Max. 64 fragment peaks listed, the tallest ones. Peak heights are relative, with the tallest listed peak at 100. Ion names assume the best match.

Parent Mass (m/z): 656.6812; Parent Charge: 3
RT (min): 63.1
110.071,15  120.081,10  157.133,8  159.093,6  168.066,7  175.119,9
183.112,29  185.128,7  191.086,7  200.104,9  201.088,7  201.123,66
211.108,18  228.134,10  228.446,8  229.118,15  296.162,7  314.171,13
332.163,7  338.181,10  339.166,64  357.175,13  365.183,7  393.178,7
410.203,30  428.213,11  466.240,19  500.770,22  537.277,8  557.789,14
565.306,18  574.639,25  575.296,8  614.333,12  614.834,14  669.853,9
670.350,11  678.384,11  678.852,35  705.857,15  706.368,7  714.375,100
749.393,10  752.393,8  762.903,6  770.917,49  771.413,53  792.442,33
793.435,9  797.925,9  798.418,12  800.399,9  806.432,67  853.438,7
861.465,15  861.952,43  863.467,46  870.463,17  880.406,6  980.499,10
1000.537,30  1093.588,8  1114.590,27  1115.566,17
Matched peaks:
mz,ion
175.119,y1 +R
338.181,y2 +Y
466.240,y3 +Q
565.306,y4 +V
678.384,y5 +I
792.442,y6 +N
863.467,y7 +A
1000.537,y8 +H
500.770,y8(2+)
1114.590,y9 +N
557.789,y9(2+)
614.333,y10(2+) +L
678.852,y11(2+) +E
714.375,y12(2+) +A
770.917,y13(2+) +L
806.432,y14(2+) +A
870.463,y15(2+) +Q
229.118,b2 +EV
357.175,b3 +Q
428.213,b4 +A
669.853,y11-18(2+)
670.350,y11-17(2+)
705.857,y12-17(2+)
797.925,y14-17(2+)
861.465,y15-18(2+)
861.952,y15-17(2+)
211.108,b2-18
339.166,b3-18
410.203,b4-18
201.123,a2
157.133,int(AL-28)
185.128,int(AL)
200.104,int(QA)
201.088,int(AE)
228.134,int(VQ)
296.162,int(LAE-18)
314.171,int(LAE)
110.071,imm H
614.834,y10(2+)+i
771.413,y13(2+)+i
Candidate: EVQALAELNHANIVQYR (very high)
Modifications: none; Formula: C86H138N26O27; Error: -0.4 ppm; Share of listed intensity explained: 80%; Backbone bonds with an ion: 15 of 16; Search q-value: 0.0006; From protein: Interferon-induced, double-stranded RNA-activated protein kinase (Eif2ak2, Q63184); Residues: 277-293; Observed mass: 1967.022 Da; Residues the ladder does not order: E1-V2

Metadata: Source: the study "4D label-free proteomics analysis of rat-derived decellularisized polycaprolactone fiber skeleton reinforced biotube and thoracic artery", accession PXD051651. Biological source: Rattus norvegicus. Decellularized scaffolds trypsin-digested; peptides separated on EASY-nLC 1000 nano-UHPLC, NSI ionization, analysed label-free (4D) on Orbitrap Exploris 480. Conditions of this sample: material: decellularized polycaprolactone fiber reinforced biotube. The protease here was trypsin. The peptide ions were fragmented by HCD.